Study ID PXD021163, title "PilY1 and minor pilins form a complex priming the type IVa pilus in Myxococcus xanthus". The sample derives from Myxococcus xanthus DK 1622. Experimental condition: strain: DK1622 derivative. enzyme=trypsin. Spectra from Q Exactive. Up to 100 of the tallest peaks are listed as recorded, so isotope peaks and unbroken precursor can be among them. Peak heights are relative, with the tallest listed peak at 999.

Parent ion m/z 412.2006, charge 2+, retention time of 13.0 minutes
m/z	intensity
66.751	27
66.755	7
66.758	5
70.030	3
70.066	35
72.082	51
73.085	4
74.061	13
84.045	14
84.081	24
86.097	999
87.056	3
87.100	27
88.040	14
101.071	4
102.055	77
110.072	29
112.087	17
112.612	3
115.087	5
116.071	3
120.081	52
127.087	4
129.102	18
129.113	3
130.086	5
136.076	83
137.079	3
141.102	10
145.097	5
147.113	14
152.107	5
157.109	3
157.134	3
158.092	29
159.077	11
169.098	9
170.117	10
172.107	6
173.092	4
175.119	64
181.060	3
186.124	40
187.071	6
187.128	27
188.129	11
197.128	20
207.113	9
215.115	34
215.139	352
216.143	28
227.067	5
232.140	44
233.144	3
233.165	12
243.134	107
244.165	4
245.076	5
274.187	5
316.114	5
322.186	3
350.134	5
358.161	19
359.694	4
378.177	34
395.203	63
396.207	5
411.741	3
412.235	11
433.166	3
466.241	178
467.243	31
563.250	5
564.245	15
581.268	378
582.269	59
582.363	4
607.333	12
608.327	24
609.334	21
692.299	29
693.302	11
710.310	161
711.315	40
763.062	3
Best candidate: LEDAYGR
Match probability: 0.99
Mass error: -0.6 ppm
Share of listed intensity explained: 83%
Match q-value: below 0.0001
Source protein: Cupin domain protein (MXAN_3503, Q1D6M6)
Protein positions: 108-114
Organism: Myxococcus xanthus
Interpreted peaks:
84.05: Imm-E-H2O
86.10: Imm-L/I
87.10: Imm-L/I M+1
88.04: Imm-D
102.06: Imm-E
112.09: Imm-R-NH3
129.11: Imm-R
136.08: Imm-Y
137.08: Imm-Y M+1
157.11: y1-H2O
158.09: y1-NH3
159.08: int(DA-CO)
175.12: y1
187.07: int(DA)
215.12: y2-NH3
215.14: a2
216.14: a2 M+1
227.07: int(ED-H2O)
232.14: y2
233.14: y2 M+1
243.13: b2
245.08: int(ED)
316.11: int(EDA)
350.13: int(DAY)
358.16: b3
378.18: y3-NH3
395.20: y3
396.21: y3 M+1
466.24: y4
467.24: y4 M+1
564.25: y5-NH3
581.27: y5
582.27: y5 M+1
692.30: y6-H2O
693.30: y6-H2O M+1
710.31: y6
711.32: y6 M+1